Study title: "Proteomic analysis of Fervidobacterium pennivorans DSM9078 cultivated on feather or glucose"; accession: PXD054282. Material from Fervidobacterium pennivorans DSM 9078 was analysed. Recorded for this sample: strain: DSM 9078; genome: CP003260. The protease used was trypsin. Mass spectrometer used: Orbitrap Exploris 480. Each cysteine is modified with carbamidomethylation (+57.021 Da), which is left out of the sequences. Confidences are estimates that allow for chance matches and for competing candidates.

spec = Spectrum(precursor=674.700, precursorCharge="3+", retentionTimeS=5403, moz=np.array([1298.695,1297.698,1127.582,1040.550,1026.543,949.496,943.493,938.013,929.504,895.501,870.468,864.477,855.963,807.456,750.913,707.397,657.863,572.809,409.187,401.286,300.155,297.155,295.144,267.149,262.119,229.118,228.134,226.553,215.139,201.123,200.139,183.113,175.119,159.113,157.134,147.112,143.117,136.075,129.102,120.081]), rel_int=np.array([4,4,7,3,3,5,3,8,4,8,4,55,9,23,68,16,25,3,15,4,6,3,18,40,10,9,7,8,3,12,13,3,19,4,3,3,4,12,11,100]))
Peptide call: FFNISVGITMPREELLR
Confidence in the match: 99%
Other possibilities: -
PTMs: none
Molecular formula: C92H148N24O25S
Theoretical neutral mass: 2021.0768 Da
Organism: Fervidobacterium pennivorans
Assigned peaks: {"120.081": "immonium F", "175.119": "y1", "183.113": "int(IS-18)", "200.139": "int(NI-28)", "201.123": "int(IS)", "215.139": "int(IT)", "228.134": "int(NI)", "262.119": "int(FN)", "267.149": "a2", "295.144": "b2", "401.286": "y3", "409.187": "b3", "572.809": "y9(2+)", "657.863": "y11(2+)", "707.397": "y12(2+)", "750.913": "y13(2+)", "807.456": "y14(2+)", "855.963": "y15-17(2+)", "864.477": "y15(2+)", "895.501": "y7-17", "929.504": "y16-17(2+)", "938.013": "y16(2+)", "1026.543": "y8-17", "1127.582": "y9-17", "1297.698": "y11-17", "1298.695": "y11-17+i"}